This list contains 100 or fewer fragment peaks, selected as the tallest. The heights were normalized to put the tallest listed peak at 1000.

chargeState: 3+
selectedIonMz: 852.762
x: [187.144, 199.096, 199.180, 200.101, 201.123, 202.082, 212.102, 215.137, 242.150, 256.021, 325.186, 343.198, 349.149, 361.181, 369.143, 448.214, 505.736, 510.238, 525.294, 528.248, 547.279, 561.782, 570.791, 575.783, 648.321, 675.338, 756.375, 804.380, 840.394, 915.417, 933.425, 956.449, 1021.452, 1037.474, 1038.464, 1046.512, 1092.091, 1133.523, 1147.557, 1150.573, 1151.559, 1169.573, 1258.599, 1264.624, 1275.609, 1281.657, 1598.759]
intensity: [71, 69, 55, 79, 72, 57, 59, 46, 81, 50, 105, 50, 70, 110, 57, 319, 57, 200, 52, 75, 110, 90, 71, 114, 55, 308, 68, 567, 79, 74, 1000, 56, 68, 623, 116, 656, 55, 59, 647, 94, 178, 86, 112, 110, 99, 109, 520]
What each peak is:
- 361.181: y3
- 448.214: y4
- 547.279: y5
- 675.338: y6
- 804.380: y7
- 933.425: y8
- 1046.512: y9
- 1147.557: y10
- 1275.609: y11
- 200.101: b2
- 840.394: b7
- 528.248: b9(2+)
- 1281.657: b11
- 915.417: y8-H2O
- 1258.599: y11-NH3
- 1037.474: b9-H2O
- 1038.464: b9-NH3
- 1150.573: b10-H2O
- 1151.559: b10-NH3
- 575.783: b10-H2O(2+)
- 1264.624: b11-NH3
- 187.144: internal-TL-CO
- 201.123: internal-SI
- 215.137: internal-TL
- 242.150: internal-LQ
- 325.186: internal-LQT-H2O
- 343.198: internal-LQT
First choice: QALNEHFQSILQTLEEQVSGER
Certainty: firm
PTMs: none; Elemental formula: C109H174N32O39; Calculated monoisotopic mass: 2555.2616 Da; Protein match: Amyloid beta precursor like protein 1 (APLP1, P51693); Position in protein: 348-369; Precursor neutral mass: 2555.264 Da

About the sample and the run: Material from Homo sapiens was analysed. The sample: material: cerebrospinal fluid. The sample was digested using trypsin. What were the spectra measured on? Q Exactive. Processing: isotope clusters collapsed and converted to charge 1; other peaks left as measured.